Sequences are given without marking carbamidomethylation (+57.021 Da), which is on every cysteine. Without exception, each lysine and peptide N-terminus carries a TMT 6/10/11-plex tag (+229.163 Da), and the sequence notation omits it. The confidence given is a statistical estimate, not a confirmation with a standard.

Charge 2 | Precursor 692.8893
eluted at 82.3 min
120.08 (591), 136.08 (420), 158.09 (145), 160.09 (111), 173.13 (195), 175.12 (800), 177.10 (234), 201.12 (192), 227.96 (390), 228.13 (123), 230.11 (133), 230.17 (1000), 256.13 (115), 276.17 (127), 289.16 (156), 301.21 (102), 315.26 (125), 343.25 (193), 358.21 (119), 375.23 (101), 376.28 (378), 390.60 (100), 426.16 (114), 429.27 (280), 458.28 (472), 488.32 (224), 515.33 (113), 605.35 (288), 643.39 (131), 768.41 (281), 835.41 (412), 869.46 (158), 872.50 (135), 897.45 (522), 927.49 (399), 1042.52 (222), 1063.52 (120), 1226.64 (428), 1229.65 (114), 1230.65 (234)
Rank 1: IDFYEISLR (confident)
Mods: only the fixed ones
Monoisotopic mass: 1383.7601 Da
Matched intensity: 63%
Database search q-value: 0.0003
Source protein: Cytokine receptor (dome, Q9VWE0)
Protein positions: 766-774
Species: Drosophila melanogaster
Precursor neutral mass: 1383.764 Da
Identified fragments:
| m/z | ion |
|---|---|
| 175.12 | y_1 |
| 375.23 | y_3 |
| 488.32 | y_4 |
| 927.49 | y_7 |
| 1042.52 | y_8 |
| 343.25 | b_1 |
| 458.28 | b_2 |
| 605.35 | b_3 |
| 768.41 | b_4 |
| 897.45 | b_5 |
| 158.09 | y_1-NH3 |
| 358.21 | y_3-NH3 |
| 315.26 | a_1 |
| 869.46 | a_5 |
| 173.13 | internal IS-CO |
| 201.12 | internal IS |
| 426.16 | internal DFY |
| 120.08 | imm(F) |
| 136.08 | imm(Y) |
| 230.17 | whole tag |

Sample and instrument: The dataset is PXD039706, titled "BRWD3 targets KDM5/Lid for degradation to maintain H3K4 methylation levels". The sample under study is from Drosophila melanogaster. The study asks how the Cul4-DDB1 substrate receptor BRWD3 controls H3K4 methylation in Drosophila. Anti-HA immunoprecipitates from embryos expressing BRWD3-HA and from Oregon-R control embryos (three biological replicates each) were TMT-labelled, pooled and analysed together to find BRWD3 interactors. The sample: material: embryos; time: 18-24 h after egg laying; extract: anti-HA immunoprecipitation; mixed conditions: BRWD3-HA IP and Oregon-R control IP, 3 replicates each. Digest: trypsin. The peptide ions were fragmented by HCD; the mass spectrometer was Orbitrap Fusion.